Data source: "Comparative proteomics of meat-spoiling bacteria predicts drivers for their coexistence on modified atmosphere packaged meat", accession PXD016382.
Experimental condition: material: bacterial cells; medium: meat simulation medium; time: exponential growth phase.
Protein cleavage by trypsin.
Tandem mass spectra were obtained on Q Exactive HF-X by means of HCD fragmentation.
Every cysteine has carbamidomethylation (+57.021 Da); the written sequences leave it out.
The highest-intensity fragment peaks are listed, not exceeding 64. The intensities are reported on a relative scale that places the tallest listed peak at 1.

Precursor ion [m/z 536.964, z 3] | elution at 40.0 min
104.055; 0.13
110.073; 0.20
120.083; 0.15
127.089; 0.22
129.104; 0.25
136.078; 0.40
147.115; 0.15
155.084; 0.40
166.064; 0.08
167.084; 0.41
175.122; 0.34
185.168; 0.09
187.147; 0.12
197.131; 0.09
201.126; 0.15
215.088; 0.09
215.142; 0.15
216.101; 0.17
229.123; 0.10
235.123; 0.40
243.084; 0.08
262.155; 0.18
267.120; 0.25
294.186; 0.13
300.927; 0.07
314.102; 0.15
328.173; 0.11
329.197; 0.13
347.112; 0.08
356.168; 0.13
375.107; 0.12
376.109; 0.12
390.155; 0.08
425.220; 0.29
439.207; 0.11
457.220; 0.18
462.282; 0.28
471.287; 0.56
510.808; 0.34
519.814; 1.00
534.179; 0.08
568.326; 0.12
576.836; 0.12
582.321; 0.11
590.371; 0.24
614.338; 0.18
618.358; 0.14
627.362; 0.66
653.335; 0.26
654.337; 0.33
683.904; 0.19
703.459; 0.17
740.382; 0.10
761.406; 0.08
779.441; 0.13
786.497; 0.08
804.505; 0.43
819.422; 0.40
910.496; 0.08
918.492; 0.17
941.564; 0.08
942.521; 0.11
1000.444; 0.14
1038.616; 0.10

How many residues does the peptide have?
It contains 14 residues.

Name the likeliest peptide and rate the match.
[Gln->pyro-Glu]-QMITNPHTISSIKR
How sure: high, 99%

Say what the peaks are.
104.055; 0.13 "imm(M)"
110.073; 0.20 "imm(H)"
120.083; 0.15 "n/a"
127.089; 0.22 "n/a"
129.104; 0.25 "n/a"
136.078; 0.40 "n/a"
147.115; 0.15 "n/a"
155.084; 0.40 "n/a"
166.064; 0.08 "n/a"
167.084; 0.41 "n/a"
175.122; 0.34 "y1"
185.168; 0.09 "n/a"
187.147; 0.12 "int. IT-CO"
197.131; 0.09 "int. IT-H2O"
201.126; 0.15 "int. IS"
215.088; 0.09 "a2"
215.142; 0.15 "int. IT"
216.101; 0.17 "int. TN"
229.123; 0.10 "n/a"
235.123; 0.40 "int. PH"
243.084; 0.08 "b2"
262.155; 0.18 "n/a"
267.120; 0.25 "n/a"
294.186; 0.13 "n/a"
300.927; 0.07 "n/a"
314.102; 0.15 "n/a"
328.173; 0.11 "a3"
329.197; 0.13 "n/a"
347.112; 0.08 "n/a"
356.168; 0.13 "b3"
375.107; 0.12 "n/a"
376.109; 0.12 "n/a"
390.155; 0.08 "n/a"
425.220; 0.29 "n/a"
439.207; 0.11 "b4-H2O"
457.220; 0.18 "b4"
462.282; 0.28 "y8-H2O^2"
471.287; 0.56 "y8^2"
510.808; 0.34 "y9-H2O^2"
519.814; 1.00 "y9^2"
534.179; 0.08 "n/a"
568.326; 0.12 "y10-NH3^2"
576.836; 0.12 "y10^2"
582.321; 0.11 "n/a"
590.371; 0.24 "y5"
614.338; 0.18 "n/a"
618.358; 0.14 "y11-H2O^2"
627.362; 0.66 "y11^2"
653.335; 0.26 "n/a"
654.337; 0.33 "n/a"
683.904; 0.19 "y12^2"
703.459; 0.17 "y6"
740.382; 0.10 "n/a"
761.406; 0.08 "n/a"
779.441; 0.13 "n/a"
786.497; 0.08 "y7-H2O"
804.505; 0.43 "y7"
819.422; 0.40 "n/a"
910.496; 0.08 "n/a"
918.492; 0.17 "n/a"
941.564; 0.08 "y8"
942.521; 0.11 "n/a"
1000.444; 0.14 "n/a"
1038.616; 0.10 "y9"

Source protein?
Chaperone protein DnaK (dnaK, A0A1D2KP24, Brochothrix thermosphacta), residues 56 to 69.

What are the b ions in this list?
b2, b3 and b4.

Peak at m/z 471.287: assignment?
m/z 471.287, ion y8^2, the last 8 residues (HTISSIKR), charge 2+.